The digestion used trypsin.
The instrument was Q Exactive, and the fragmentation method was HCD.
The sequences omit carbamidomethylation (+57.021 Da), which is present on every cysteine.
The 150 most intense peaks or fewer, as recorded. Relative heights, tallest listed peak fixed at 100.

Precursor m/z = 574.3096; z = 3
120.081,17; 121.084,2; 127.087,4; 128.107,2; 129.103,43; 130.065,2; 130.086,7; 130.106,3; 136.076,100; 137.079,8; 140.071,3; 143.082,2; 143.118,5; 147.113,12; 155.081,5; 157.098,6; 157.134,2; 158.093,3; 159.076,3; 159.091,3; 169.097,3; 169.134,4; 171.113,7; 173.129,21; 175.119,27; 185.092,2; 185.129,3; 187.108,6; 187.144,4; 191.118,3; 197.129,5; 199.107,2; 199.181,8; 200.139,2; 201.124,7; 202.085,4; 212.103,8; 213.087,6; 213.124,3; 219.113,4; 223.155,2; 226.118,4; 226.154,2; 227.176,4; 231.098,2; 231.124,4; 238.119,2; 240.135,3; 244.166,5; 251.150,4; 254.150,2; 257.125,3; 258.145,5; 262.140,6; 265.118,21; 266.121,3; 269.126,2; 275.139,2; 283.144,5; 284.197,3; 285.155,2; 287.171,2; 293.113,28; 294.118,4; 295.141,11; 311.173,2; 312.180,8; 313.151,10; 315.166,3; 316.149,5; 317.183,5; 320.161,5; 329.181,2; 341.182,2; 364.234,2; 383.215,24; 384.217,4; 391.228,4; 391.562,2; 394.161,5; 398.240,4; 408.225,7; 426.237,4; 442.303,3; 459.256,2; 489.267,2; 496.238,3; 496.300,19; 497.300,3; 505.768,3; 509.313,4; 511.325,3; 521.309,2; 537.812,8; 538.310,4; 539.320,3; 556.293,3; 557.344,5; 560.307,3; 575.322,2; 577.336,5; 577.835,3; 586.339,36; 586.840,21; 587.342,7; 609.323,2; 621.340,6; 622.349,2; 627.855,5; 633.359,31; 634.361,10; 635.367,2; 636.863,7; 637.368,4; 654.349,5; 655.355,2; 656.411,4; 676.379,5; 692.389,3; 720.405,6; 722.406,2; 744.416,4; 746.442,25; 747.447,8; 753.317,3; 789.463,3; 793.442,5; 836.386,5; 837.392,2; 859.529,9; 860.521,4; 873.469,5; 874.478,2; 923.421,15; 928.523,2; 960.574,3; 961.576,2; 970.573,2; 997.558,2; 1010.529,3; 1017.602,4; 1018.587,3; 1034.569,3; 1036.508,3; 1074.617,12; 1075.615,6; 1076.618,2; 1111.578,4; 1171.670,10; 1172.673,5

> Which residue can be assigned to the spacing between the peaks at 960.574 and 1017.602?
The gap is 57.028, which matches glycine (G), residue mass 57.021.

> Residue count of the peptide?
16 residues in total.

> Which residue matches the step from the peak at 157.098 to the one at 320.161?
The gap comes to 163.063. The residue that fits is tyrosine (Y), residue mass 163.063.

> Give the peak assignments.
y1 +R (175.119), y2 +H (312.180), y3 +A (383.215), y4 +I (496.300), y5 +H (633.359), y5^2 (317.183), y6 +I (746.442), y7 +L (859.529), y8 +T (960.574), y9 +G (1017.602), y10 +G (1074.617), y10^2 (537.812), y11 +P (1171.670), y11^2 (586.339), y12^2 +T (636.863), b2 +GV (157.098), b3 +Y (320.161), y1-NH3 (158.093), y11-H2O^2 (577.336), y12-H2O^2 (627.855), a2 (129.103), int. PG-CO (127.087), int. PG (155.081), int. IA-CO (157.134), int. GT (159.076), int. TP-CO (171.113), int. IA (185.129), int. TP (199.107), int. LI-CO (199.181), int. PGG (212.103), int. ET-H2O (213.087), int. IH-CO (223.155), int. LI (227.176), int. ET (231.098), int. IH (251.150), int. YE-CO (265.118), int. YE (293.113), int. TPGG (313.151), int. GGTL (329.181), int. LIH (364.234), int. YET (394.161), int. PGGTL (426.237), int. PGGTLI (539.320), imm Y (136.076), a2 iso1 (130.106), imm Y iso1 (137.079), int. YE-CO iso1 (266.121), int. YE iso1 (294.118), y3 iso1 (384.217), y4 iso1 (497.300), y10^2 iso1 (538.310), y11-H2O^2 iso1 (577.835), y11^2 iso1 (586.840), y11^2 iso2 (587.342), y5 iso1 (634.361), y5 iso2 (635.367), y12^2 iso1 (637.368), y6 iso1 (747.447), y8 iso1 (961.576), y10 iso1 (1075.615), y10 iso2 (1076.618), y11 iso1 (1172.673)

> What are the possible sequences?
GVYETPGGTLIHIAHR - 0.99

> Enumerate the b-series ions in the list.
b2 and b3.

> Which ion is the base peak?
The peak at m/z 136.076 is assigned to imm Y, which represents the immonium ion of tyrosine.

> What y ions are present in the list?
y1, y2, y3, y4, y5, y6, y7, y8, y9, y10, y11 and y12.

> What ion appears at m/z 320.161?
You are looking at b3 at m/z 320.161, which corresponds to the first 3 residues (GVY), charge 1+.